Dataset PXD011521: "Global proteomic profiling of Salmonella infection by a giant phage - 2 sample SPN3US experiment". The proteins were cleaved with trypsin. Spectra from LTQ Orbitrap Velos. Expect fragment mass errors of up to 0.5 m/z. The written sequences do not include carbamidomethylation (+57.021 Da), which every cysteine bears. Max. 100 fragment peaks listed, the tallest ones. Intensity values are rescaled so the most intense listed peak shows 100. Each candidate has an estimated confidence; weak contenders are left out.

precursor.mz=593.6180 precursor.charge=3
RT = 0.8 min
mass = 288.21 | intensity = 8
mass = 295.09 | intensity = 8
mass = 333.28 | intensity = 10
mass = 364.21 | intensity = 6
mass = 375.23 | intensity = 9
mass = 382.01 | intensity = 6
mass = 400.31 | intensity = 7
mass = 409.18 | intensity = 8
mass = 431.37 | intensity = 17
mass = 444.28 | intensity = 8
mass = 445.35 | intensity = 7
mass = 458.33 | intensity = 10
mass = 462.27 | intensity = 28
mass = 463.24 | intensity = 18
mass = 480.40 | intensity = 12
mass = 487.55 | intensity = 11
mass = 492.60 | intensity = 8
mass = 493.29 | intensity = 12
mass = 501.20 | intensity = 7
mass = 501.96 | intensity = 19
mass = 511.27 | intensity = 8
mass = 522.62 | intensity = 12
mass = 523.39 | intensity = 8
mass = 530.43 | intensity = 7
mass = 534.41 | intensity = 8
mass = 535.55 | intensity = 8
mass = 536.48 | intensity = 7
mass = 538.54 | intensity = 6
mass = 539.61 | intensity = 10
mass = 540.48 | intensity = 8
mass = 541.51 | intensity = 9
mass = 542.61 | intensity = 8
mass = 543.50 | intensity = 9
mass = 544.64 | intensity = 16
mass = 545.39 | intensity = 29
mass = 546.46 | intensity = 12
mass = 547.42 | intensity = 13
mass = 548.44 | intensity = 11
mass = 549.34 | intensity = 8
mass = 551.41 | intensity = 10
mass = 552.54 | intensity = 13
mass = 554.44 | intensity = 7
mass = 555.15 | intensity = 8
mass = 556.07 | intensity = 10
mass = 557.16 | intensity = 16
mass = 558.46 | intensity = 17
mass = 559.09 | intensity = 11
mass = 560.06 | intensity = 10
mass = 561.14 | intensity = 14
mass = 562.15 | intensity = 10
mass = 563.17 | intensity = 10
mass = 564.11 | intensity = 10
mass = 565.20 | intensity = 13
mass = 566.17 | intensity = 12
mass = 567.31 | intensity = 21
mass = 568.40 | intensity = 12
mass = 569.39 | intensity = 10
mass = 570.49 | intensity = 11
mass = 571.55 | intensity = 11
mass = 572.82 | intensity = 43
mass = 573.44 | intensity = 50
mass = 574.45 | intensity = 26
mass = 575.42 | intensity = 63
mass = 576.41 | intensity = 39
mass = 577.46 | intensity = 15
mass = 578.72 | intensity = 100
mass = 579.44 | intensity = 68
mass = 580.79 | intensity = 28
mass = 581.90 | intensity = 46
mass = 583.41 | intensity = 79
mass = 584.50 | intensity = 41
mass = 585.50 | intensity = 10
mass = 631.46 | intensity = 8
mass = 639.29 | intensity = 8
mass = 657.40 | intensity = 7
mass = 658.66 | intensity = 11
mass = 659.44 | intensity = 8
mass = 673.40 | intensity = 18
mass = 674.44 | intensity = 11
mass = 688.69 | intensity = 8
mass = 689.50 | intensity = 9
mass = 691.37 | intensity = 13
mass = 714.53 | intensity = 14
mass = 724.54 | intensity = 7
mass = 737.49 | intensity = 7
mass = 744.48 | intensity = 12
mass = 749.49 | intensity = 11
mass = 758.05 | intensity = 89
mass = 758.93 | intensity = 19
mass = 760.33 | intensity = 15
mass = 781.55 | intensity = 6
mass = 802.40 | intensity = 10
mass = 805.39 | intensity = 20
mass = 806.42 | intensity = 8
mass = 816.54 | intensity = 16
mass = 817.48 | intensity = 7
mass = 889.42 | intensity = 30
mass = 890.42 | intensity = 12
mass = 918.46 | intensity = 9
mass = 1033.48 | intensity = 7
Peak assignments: 758.05 y14++; 805.39 y7; 431.37 b8++; 714.53 y13++; 691.37 y6; 918.46 y8; 534.41 b5-H2O; 806.42 y7 13C; 1033.48 y9; 364.21 y3
Hits:
  [Delta:H(2)C(2)]-THSTVGHDLNLDVCGK | fairly confident
Theoretical neutral mass: 1777.8417 Da
Error: -5.4 ppm
Bonds covered: 7 of 15
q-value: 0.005
Neutral mass: 1777.832 Da
Residues whose order the peaks leave open: T1-H2, T4-H7, L11-V13, C14-K16